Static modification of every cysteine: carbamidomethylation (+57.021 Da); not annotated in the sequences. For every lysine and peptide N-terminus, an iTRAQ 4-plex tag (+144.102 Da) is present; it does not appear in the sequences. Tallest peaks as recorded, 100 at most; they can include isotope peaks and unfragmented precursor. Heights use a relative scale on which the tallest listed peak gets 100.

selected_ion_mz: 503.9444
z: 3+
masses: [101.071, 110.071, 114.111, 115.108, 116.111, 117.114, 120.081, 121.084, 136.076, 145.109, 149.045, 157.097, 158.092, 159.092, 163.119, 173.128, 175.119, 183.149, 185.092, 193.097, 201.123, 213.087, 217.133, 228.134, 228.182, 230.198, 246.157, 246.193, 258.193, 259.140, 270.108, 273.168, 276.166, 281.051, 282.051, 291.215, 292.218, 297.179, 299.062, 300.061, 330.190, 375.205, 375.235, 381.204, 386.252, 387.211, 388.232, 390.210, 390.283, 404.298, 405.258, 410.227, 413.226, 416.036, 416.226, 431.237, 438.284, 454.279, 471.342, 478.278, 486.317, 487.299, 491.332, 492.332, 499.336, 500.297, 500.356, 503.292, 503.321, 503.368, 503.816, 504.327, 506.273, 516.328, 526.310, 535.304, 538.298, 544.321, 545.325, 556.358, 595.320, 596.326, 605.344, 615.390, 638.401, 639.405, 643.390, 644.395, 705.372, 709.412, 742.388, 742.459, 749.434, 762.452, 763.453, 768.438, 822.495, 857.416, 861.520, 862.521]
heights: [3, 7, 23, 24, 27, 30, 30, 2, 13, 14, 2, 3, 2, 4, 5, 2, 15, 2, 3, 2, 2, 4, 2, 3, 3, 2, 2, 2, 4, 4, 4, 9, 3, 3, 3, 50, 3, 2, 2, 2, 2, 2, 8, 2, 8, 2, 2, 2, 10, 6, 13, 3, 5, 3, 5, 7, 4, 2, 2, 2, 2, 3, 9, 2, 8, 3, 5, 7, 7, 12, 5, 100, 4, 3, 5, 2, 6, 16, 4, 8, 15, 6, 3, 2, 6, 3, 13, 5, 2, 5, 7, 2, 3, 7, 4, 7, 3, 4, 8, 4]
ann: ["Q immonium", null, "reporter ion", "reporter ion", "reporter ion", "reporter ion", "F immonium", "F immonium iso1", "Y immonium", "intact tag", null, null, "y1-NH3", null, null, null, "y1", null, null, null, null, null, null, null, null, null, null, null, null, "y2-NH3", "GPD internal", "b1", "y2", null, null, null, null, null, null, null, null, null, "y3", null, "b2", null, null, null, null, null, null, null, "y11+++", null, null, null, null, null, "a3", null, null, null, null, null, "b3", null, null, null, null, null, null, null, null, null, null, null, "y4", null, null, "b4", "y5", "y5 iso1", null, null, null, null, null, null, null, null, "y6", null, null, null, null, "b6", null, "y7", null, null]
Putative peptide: QLLGPDFGYVTR, almost certain, 99%
Monoisotopic mass: 1508.8109 Da | Precursor mass error: +0.3 ppm | Backbone bonds with an ion: 11 of 11 | Protein: Protein-arginine deiminase type-2 (Padi2, Q08642) | Protein positions: 392-403 | Organism: Mus musculus | Neutral mass: 1508.811 Da | Stretches of unproven order: none

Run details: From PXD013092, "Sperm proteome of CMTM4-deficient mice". The specimen is from Mus musculus. Sample details: material: sperm; itraq mix: Cmtm4 knockout and wild type. Digest: trypsin. Instrument used: Q Exactive.